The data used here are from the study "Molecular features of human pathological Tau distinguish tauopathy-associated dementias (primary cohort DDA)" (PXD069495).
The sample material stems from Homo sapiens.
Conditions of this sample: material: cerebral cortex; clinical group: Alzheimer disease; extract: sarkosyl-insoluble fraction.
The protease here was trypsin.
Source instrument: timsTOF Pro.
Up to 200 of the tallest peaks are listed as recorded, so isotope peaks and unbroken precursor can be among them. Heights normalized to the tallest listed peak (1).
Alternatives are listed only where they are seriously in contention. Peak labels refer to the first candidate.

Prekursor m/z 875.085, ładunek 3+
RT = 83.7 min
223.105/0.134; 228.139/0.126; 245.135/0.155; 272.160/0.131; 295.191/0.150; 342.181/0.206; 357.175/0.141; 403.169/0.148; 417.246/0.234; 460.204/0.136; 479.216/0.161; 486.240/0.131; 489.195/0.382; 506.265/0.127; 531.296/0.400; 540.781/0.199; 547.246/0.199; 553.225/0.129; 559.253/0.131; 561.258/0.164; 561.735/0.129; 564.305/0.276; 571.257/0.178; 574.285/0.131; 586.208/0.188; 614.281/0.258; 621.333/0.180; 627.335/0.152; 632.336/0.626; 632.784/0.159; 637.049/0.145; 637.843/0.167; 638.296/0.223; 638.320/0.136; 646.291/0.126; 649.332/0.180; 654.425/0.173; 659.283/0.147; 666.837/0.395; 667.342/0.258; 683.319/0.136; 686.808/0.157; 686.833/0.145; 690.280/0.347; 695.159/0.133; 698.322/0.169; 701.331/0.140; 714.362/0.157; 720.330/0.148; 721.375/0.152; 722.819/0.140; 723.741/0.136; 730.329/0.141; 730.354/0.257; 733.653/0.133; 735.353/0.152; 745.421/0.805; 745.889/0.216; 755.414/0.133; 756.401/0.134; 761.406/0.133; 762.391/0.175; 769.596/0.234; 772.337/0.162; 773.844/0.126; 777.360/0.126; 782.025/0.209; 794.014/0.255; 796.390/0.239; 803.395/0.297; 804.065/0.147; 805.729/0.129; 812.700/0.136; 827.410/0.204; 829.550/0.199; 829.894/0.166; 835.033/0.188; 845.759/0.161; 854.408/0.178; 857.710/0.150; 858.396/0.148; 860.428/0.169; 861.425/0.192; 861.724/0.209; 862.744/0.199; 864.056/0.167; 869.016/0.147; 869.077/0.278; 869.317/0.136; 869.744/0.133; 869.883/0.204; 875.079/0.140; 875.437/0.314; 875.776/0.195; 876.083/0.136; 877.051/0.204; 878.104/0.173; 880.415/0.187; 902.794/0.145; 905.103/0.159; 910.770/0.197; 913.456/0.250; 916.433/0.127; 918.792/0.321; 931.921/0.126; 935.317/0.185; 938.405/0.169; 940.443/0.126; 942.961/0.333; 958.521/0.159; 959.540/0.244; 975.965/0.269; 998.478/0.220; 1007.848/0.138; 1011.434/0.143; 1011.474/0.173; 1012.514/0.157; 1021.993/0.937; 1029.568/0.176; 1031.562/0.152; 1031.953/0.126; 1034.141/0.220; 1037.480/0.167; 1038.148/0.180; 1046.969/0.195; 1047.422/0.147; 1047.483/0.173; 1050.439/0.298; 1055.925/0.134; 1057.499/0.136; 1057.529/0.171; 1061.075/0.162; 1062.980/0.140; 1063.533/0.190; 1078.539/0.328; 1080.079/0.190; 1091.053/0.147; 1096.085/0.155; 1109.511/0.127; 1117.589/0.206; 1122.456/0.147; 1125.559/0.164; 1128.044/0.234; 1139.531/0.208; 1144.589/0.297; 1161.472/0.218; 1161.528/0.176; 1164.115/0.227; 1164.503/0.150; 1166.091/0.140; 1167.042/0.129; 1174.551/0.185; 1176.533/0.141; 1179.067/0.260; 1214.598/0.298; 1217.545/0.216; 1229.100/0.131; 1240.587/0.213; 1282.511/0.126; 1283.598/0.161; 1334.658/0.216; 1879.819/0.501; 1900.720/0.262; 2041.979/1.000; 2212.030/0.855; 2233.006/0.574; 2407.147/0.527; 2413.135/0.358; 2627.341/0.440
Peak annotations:
417.246  y3 +ELR
531.296  y4 +N
632.336  y5 +T
745.421  y6 +L
958.521  y8 +NV
1029.568  y9 +A
1144.589  y10 +D
666.837  y12(2+) +TS
228.139  b2 +LN
357.175  b3 +E
690.280  b6 +DM(+15.99)A
1050.439  b9 +C(+71.04)SV
1214.598  y11-17
1161.472  b11-17
869.077  parent-18(3+)
875.079  parent(3+)
667.342  y12(2+) iso1
First choice: LNEDM(+15.99)AC(+71.04)SVAGITSDANVLTNELR
Match confidence: very likely, 90%
Mods: oxidation on M5 and propionamide on C7
Elemental formula: C106H179N31O42S2
Monoisotopic mass: 2622.2265 Da
Intensity explained: 15%
Bond coverage: 12 of 23
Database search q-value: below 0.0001
Observed mass: 2622.233 Da
Order not shown by the fragments: L1-N2, D4-A6, C7-V9, A10-I12, T13-S14, N17-V18, E22-R24